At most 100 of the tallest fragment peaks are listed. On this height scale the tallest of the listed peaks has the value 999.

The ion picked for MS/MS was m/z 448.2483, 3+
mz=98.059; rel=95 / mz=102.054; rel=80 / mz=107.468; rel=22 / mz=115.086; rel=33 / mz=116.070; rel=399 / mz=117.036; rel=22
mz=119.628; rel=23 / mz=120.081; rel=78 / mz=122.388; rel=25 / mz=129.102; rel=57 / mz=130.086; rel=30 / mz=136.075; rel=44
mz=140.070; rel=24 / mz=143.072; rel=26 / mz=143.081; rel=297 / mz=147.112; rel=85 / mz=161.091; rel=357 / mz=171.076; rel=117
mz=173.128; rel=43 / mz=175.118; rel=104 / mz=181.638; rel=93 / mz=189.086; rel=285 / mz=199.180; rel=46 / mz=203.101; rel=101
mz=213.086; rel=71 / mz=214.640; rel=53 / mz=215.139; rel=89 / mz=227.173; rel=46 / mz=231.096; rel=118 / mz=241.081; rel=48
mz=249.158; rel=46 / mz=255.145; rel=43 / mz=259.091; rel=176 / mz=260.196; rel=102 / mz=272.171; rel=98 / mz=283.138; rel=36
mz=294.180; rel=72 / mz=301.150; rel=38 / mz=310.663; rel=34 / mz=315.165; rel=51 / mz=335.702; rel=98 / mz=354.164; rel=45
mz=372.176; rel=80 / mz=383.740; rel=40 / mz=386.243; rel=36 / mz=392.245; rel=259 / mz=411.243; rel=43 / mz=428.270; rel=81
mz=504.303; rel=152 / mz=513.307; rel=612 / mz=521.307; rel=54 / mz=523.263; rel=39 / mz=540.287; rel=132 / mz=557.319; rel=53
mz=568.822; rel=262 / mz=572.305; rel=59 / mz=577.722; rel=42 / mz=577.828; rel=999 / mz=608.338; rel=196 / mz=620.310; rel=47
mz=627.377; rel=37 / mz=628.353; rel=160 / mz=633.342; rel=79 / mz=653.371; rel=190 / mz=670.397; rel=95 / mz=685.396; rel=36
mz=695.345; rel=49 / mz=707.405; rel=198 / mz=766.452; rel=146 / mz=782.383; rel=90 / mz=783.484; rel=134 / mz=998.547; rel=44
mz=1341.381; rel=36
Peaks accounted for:
  102.054 E immonium
  161.091 a(2)
  171.076 b(2)-H2O
  175.118 y(1)
  189.086 b(2)
  199.180 int(IL-CO)
  203.101 int(TE-CO)
  213.086 int(TE-H2O)
  214.640 y(3)^2
  227.173 int(IL)
  231.096 int(TE)
  241.081 int(EE-H2O)
  255.145 y(2)-NH3
  259.091 int(EE)
  272.171 y(2)
  335.702 y(5)^2
  354.164 int(EEI-H2O)
  372.176 int(EEI)
  392.245 y(6)^2
  411.243 y(3)-NH3
  428.270 y(3)
  504.303 y(8)-H2O^2
  513.307 y(8)^2
  540.287 y(4)-NH3
  557.319 y(4)
  568.822 y(9)-H2O^2
  577.828 y(9)^2
  628.353 y(10)^2
  653.371 y(5)-NH3
  670.397 y(5)
  766.452 y(6)-NH3
  783.484 y(6)
Candidate peptides:
- STEEILLERPR, 99%
Monoisotopic mass: 1341.7252 Da
Precursor error: -1.6 ppm
Matched intensity: 64%
Bond coverage: 9 of 10
Residues the ladder does not order: E4-I5

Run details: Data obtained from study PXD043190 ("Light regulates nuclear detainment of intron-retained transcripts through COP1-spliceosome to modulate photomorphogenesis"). Sample organism: Arabidopsis thaliana. Sample details: genotype: DCS1 overexpression (YFP tag); treatment: immunoprecipitation bait DCS1 (YFP tag). The protein sample was treated with trypsin for digestion. MS instrument: Orbitrap Fusion | fragmentation: HCD.